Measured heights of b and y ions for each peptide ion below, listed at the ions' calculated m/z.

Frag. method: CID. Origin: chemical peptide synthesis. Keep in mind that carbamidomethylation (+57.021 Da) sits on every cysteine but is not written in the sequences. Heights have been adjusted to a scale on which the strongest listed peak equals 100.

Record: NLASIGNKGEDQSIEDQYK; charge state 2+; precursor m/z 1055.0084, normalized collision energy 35
1962.9039 (2) = b18
1881.8824 (3) = y17
1810.8453 (9) = y16
1799.8406 (7) = b17
1723.8134 (7) = y15
1671.7820 (43) = b16
1610.7292 (54) = y14
1556.7551 (20) = b15
1553.7078 (14) = y13
1439.6649 (24) = y12
1427.7125 (19) = b14
1314.6284 (7) = b13
1311.5699 (100) = y11
1254.5485 (12) = y10
1227.5964 (12) = b12
1125.5059 (35) = y9
1099.5378 (93) = b11
1010.4789 (76) = y8
997.9869 (18) = y18 2+
984.5109 (27) = b10
981.9556 (9) = b18 2+
941.4449 (68) = y17 2+
905.9263 (57) = y16 2+
900.4240 (5) = b17 2+
882.4203 (32) = y7
862.4103 (13) = y15 2+
855.4683 (9) = b9
836.3947 (4) = b16 2+
805.8683 (18) = y14 2+
798.4468 (9) = b8
795.3883 (17) = y6
777.3575 (6) = y13 2+
720.3361 (6) = y12 2+
714.3599 (3) = b14 2+
682.3043 (38) = y5
670.3519 (4) = b7
656.2886 (1) = y11 2+
614.3018 (1) = b12 2+
563.2566 (1) = y9 2+
556.3090 (4) = b6
553.2617 (30) = y4
550.2725 (1) = b11 2+
499.2875 (2) = b5
438.2347 (22) = y3
386.2034 (4) = b4
310.1761 (4) = y2
299.1714 (2) = b3

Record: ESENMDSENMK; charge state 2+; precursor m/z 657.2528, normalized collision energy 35
1184.4558 (1) = y10
1167.3928 (3) = b10
1097.4238 (7) = y9
1036.3524 (2) = b9
968.3812 (17) = y8
922.3094 (3) = b8
854.3383 (23) = y7
793.2668 (2) = b7
723.2978 (100) = y6
706.2349 (9) = b6
608.2708 (37) = y5
592.7316 (4) = y10 2+
591.2079 (11) = b5
549.2155 (8) = y9 2+
521.2388 (14) = y4
484.6942 (3) = y8 2+
460.1674 (3) = b4
392.1962 (14) = y3
362.1525 (1) = y6 2+
346.1245 (1) = b3
278.1533 (9) = y2
217.0819 (2) = b2

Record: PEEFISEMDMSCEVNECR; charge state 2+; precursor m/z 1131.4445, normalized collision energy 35
1927.7395 (6) = b16
1906.7438 (9) = y15
1798.6969 (3) = b15
1759.6754 (15) = y14
1684.6539 (25) = b14
1646.5913 (100) = y13
1585.5854 (6) = b13
1559.5593 (32) = y12
1456.5430 (6) = b12
1430.5167 (56) = y11
1299.4762 (63) = y10
1296.5122 (7) = b11
1209.4802 (11) = b10
1184.4493 (59) = y9
1082.9181 (5) = y17 2+
1078.4397 (33) = b9
1053.4088 (71) = y8
1018.3969 (6) = y16 2+
966.3768 (39) = y7
963.4128 (13) = b8
953.8755 (1) = y15 2+
880.3414 (1) = y14 2+
832.3723 (16) = b7
823.7993 (2) = y13 2+
806.3461 (19) = y6
703.3297 (10) = b6
677.3035 (19) = y5
650.2418 (1) = y10 2+
616.2977 (18) = b5
578.2351 (43) = y4
503.2137 (19) = b4
464.1922 (7) = y3
356.1452 (9) = b3
335.1496 (6) = y2

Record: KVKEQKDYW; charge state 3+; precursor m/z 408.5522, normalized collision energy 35
868.3835 (3) = y6
856.4887 (1) = b7
741.4617 (1) = b6
739.3409 (2) = y5
613.3668 (1) = b5
611.2824 (3) = y4
548.2771 (100) = y8 2+
510.2797 (31) = b8 2+
498.7429 (12) = y7 2+
485.3082 (1) = b4
483.1874 (1) = y3
434.6954 (1) = y6 2+
428.7480 (9) = b7 2+
371.2345 (3) = b6 2+
370.1741 (2) = y5 2+
368.1605 (11) = y2
356.2656 (1) = b3
307.1870 (1) = b5 2+
306.1448 (1) = y4 2+
243.1577 (1) = b4 2+
228.1707 (3) = b2
205.0972 (28) = y1

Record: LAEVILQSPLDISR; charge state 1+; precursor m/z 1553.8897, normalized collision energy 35
1440.8057 (5) = y13
1379.7781 (2) = b13
1369.7686 (14) = y12
1292.7460 (4) = b12
1240.7260 (100) = y11
1179.6620 (3) = b11
1141.6576 (9) = y10
1064.6350 (1) = b10
1028.5735 (10) = y9
951.5510 (1) = b9
915.4894 (4) = y8
854.4982 (8) = b8
787.4308 (20) = y7
767.4662 (6) = b7
700.3988 (23) = y6
639.4076 (6) = b6
526.3235 (10) = b5
490.2620 (5) = y4

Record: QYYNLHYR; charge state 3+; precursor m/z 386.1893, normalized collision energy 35
982.4418 (1) = b7
865.4315 (1) = y6
702.3682 (1) = y5
682.3195 (1) = b5
588.3253 (3) = y4
514.7510 (4) = y7 2+
491.7245 (2) = b7 2+
475.2412 (20) = y3
455.1925 (1) = b3
433.2194 (65) = y6 2+
410.1928 (6) = b6 2+
351.6877 (100) = y5 2+
338.1823 (20) = y2
294.6663 (20) = y4 2+
292.1292 (2) = b2
238.1242 (13) = y3 2+
175.1190 (6) = y1
169.5948 (1) = y2 2+

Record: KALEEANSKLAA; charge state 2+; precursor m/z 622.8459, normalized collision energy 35
1116.5895 (15) = y11
1084.5997 (3) = b10
1045.5524 (10) = y10
971.5156 (40) = b9
932.4683 (8) = y9
843.4207 (19) = b8
803.4258 (10) = y8
756.3887 (10) = b7
674.3832 (11) = y7
642.3457 (12) = b6
603.3461 (6) = y6
578.3220 (100) = b11 2+
571.3086 (10) = b5
542.8035 (91) = b10 2+
489.3031 (4) = y5
486.2614 (7) = b9 2+
442.2660 (13) = b4
422.2140 (1) = b8 2+
402.2711 (6) = y4
402.2165 (6) = y8 2+
313.2234 (6) = b3
302.1767 (1) = y6 2+
274.1761 (5) = y3
200.1394 (1) = b2